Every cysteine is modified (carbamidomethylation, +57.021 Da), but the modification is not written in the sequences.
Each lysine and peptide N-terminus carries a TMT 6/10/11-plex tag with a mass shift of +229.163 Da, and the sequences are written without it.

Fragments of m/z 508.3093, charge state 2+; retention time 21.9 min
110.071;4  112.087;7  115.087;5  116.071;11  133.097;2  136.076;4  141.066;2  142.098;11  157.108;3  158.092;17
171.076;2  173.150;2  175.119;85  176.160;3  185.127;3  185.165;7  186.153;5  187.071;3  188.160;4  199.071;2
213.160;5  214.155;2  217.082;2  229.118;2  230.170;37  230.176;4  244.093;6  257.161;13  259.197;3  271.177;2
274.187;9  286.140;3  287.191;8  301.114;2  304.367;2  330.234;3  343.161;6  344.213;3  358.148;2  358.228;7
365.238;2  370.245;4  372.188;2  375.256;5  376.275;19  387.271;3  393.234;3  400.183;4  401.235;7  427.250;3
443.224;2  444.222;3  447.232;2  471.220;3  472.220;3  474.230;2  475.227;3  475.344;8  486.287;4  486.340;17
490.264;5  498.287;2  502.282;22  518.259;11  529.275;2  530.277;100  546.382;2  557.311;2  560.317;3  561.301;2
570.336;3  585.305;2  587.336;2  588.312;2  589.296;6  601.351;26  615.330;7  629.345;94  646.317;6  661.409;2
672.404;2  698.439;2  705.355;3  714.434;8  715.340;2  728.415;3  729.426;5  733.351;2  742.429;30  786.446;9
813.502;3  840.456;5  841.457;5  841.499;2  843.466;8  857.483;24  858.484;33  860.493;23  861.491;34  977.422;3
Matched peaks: y1 (175.119) | y2 (274.187) | y3 (387.271) | y4 (486.340) | y6 (672.404) | y7 (729.426) | b1 (287.191) | b2 (344.213) | b3 (401.235) | b4 (530.277) | b5 (629.345) | b6 (742.429) | b7 (841.499) | y1-H2O (157.108) | y1-NH3 (158.092) | y2-NH3 (257.161) | y3-NH3 (370.245) | a1 (259.197) | a4 (502.282) | a5 (601.351) | a6 (714.434) | a7 (813.502) | VI-CO internal (185.165) | GE internal (187.071) | VI internal (213.160) | EV internal (229.118) | GGE internal (244.093) | GEV internal (286.140) | GGEV internal (343.161) | immonium R-NH3 (112.087) | intact tag (230.170)
Leading candidate: GGGEVIVR, secure
Elemental formula: C41[13C]4H79N12[15N]O13
Precursor mass error: +1.5 ppm
Bonds covered: 7 of 7
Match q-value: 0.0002
Source protein: RNA 3'-terminal phosphate cyclase (RTCA, O00442)
Position in protein: 164-171
Taxon: Homo sapiens
Neutral mass: 1014.604 Da

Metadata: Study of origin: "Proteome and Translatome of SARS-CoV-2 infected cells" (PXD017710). Taxon: Homo sapiens. Sample details: run type: fraction series; material: cells; fraction: 2. The enzyme used for digestion was trypsin. Peptides were fragmented with HCD and the spectra were recorded on Q Exactive HF.